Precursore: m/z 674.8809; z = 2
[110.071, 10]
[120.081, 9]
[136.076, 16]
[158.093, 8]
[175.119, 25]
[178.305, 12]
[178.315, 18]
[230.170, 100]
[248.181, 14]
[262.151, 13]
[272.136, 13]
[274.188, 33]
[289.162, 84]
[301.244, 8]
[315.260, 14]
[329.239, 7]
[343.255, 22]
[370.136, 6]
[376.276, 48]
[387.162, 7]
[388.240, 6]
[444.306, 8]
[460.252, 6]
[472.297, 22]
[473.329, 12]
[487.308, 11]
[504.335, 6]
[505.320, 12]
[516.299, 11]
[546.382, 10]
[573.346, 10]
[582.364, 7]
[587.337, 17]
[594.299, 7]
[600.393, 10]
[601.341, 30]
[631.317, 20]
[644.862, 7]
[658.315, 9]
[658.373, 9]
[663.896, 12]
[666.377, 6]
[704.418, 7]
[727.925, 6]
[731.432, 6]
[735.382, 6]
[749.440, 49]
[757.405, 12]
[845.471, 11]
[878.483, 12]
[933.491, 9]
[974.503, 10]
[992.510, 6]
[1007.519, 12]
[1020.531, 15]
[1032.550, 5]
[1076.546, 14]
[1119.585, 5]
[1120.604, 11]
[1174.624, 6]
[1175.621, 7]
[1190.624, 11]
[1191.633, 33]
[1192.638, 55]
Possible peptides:
- [TMT6plex]-SAVLMNLESR | strong
Modified residues: a TMT 6/10/11-plex tag on the N-terminus | Formula: C54[13C]4H102N15[15N]O18S | Mass error: +6.6 ppm | Share of listed intensity explained: 19% | Backbone bonds with an ion: 8 of 9 | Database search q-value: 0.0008
Peak annotations: 175.119 [y1] | 262.151 [y2] | 1032.550 [y9] | 388.240 [b2] | 487.308 [b3] | 600.393 [b4] | 731.432 [b5] | 845.471 [b6] | 158.093 [y1-NH3] | 230.170 [cleaved tag]

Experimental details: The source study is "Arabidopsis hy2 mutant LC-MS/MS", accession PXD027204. The analysed material came from Arabidopsis thaliana. Experimental condition: strain: Col-4; material: seedlings; genotype: wild type; medium: half-strength Murashige and Skoog, 1% sucrose, agar; fraction: 5. Digestion was done with trypsin. Instrument: Orbitrap Fusion Lumos; fragmentation: HCD.